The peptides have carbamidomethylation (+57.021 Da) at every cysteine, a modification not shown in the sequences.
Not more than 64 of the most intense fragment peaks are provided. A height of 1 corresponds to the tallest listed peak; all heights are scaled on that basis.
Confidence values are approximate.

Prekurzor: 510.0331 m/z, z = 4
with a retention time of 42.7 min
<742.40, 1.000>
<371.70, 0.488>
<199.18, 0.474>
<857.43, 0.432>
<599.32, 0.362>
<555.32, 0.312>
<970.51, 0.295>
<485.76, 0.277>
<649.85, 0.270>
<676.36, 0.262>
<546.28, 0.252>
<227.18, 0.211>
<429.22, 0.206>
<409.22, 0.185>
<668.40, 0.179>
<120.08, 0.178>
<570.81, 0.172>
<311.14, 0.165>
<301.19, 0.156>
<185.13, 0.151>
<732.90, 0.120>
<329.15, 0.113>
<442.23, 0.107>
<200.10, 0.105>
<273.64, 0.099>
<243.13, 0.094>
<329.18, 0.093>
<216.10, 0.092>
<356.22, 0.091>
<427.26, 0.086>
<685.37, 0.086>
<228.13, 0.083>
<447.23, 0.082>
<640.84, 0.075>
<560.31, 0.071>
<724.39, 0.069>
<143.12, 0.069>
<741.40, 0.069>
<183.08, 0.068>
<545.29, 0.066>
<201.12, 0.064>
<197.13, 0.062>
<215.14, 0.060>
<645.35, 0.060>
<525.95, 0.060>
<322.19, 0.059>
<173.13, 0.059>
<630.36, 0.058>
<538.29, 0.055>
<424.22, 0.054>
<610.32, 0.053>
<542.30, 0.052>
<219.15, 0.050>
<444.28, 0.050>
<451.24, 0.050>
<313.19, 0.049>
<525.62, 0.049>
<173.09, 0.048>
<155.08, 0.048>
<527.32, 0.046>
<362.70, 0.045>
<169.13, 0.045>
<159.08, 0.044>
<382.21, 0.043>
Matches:
1. LLEAQIATGGIIDPVHSHR[+10.0083]: 99%
Modifications: a heavy SILAC label on R19
Monoisotopic mass: 2036.1042 Da
Explained intensity: 85%
Backbone bonds with an ion: 17 of 18
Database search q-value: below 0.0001
Neutral mass: 2036.103 Da
Order taken from the database: none
Marked peaks:
<742.40, 1.000> [y6]
<371.70, 0.488> [y6(2+)]
<199.18, 0.474> [a2]
<857.43, 0.432> [y7]
<599.32, 0.362> [y11(2+)]
<555.32, 0.312> [b5]
<970.51, 0.295> [y8]
<485.76, 0.277> [y8(2+)]
<649.85, 0.270> [y12(2+)]
<676.36, 0.262> [y13-H2O(2+)]
<546.28, 0.252> [y4]
<227.18, 0.211> [b2]
<429.22, 0.206> [y7(2+)]
<409.22, 0.185> [y3]
<668.40, 0.179> [b6]
<120.08, 0.178> [?]
<570.81, 0.172> [y10(2+)]
<311.14, 0.165> [int(EAQ-H2O)]
<301.19, 0.156> [?]
<185.13, 0.151> [y1]
<732.90, 0.120> [y14-H2O(2+)]
<329.15, 0.113> [int(EAQ)]
<442.23, 0.107> [int(LEAQ)]
<200.10, 0.105> [int(AQ)]
<273.64, 0.099> [y4(2+)]
<243.13, 0.094> [int(LE)]
<329.18, 0.093> [int(TGGI)]
<216.10, 0.092> [int(TGG)]
<356.22, 0.091> [b3]
<427.26, 0.086> [b4]
<685.37, 0.086> [y13(2+)]
<228.13, 0.083> [int(GGI)]
<447.23, 0.082> [?]
<640.84, 0.075> [y12-H2O(2+)]
<560.31, 0.071> [?]
<724.39, 0.069> [y6-H2O]
<143.12, 0.069> [?]
<741.40, 0.069> [?]
<183.08, 0.068> [?]
<545.29, 0.066> [?]
<201.12, 0.064> [?]
<197.13, 0.062> [int(PV)]
<215.14, 0.060> [int(LE-CO)]
<645.35, 0.060> [y5]
<525.95, 0.060> [?]
<322.19, 0.059> [y2]
<173.13, 0.059> [?]
<630.36, 0.058> [?]
<538.29, 0.055> [b5-NH3]
<424.22, 0.054> [?]
<610.32, 0.053> [?]
<542.30, 0.052> [y9(2+)]
<219.15, 0.050> [?]
<444.28, 0.050> [?]
<451.24, 0.050> [?]
<313.19, 0.049> [int(AQI)]
<525.62, 0.049> [?]
<173.09, 0.048> [int(AT)]
<155.08, 0.048> [int(AT-H2O)]
<527.32, 0.046> [a5]
<362.70, 0.045> [y6-H2O(2+)]
<169.13, 0.045> [int(PV-CO)]
<159.08, 0.044> [int(TG)]
<382.21, 0.043> [?]

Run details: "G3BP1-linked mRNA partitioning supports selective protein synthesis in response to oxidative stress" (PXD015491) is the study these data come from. Material from Homo sapiens was analysed. Recorded for this sample: strain: PC-3; material: cells; extract: streptavidin pull-down of APEX-biotinylated proteins; silac mix: light empty-vector APEX control and heavy APEX-G3BP1. Digestion of the proteins employed trypsin. Setup: Orbitrap Fusion Lumos, HCD.